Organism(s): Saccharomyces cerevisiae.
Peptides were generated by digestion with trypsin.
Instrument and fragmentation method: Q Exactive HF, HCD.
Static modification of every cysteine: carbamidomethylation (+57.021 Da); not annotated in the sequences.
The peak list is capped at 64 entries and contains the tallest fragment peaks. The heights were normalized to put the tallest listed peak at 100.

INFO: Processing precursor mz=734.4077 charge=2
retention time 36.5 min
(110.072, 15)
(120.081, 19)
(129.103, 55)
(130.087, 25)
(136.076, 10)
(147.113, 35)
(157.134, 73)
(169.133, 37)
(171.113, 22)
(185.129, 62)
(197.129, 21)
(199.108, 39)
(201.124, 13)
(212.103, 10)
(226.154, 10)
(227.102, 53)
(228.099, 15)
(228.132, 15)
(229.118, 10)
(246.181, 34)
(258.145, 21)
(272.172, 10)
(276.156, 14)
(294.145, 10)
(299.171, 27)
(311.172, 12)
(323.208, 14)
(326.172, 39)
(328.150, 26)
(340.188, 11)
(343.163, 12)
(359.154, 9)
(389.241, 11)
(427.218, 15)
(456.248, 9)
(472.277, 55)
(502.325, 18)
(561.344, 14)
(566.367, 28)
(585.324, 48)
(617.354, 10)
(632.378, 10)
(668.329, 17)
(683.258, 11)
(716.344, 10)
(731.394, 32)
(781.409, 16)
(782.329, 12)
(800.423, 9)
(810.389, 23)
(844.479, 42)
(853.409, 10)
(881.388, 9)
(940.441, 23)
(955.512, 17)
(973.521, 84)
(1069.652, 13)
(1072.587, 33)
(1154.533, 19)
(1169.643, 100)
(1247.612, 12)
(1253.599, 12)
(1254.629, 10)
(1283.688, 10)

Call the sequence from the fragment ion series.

For the precursor at m/z 734.4077 in charge state 2+, the neutral mass is 1466.801 Da.

The y ions, taken from the C-terminus, build up from water plus a proton (19.018):
y1 147.113: +128.095 = K
y2 276.156: +129.043 = E
y3 389.241: +113.085 = L/I
y4 502.325: +113.084 = L/I
y5 617.354: +115.029 = D
y6 731.394: +114.040 = N
y7 844.479: +113.085 = L/I
y8 973.521: +129.042 = E
y9 1072.587: +99.066 = V
y10 1169.643: +97.056 = P
y11 1283.688: +114.045 = N
From the last y ion up to MH+: 184.12 = a gap that may be A + L/I (this step gives no order)

b series, N-terminal end first, starting from the mass of a proton (1.007):
b2 185.129: +184.122 = a gap that may be A + L/I (this step gives no order)
b3 299.171: +114.042 = N

These steps get as far as [184.122]NPVELNDLLEK, leaving the gaps open. Each L may be isoleucine.

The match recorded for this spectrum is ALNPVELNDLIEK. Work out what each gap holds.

AL weighs 184.121, for the gap of 184.122.
The whole peptide comes to 1466.798 Da, against 1466.801 measured.

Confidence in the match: firm
Explained peaks:
1169.643,y10+
973.521,y8+
157.134,a2+
185.129,b2+
129.103,y1-H2O+
585.324,y10++
844.479,y7+
326.172,int PVE
169.133,int PV-CO
147.113,y1+
1072.587,y9+
731.394,y6+
299.171,b3+
130.087,y1-NH3+
197.129,int PV
258.145,y2-H2O+
502.325,y4+
955.512,y8-H2O+
668.329,int PVELND
228.132,int LN
276.156,y2+
201.124,int VE-CO
343.163,int LND
311.172,int NPV
389.241,y3+
212.103,int NP
229.118,int VE
1283.688,y11+
617.354,y5+
456.248,int VELN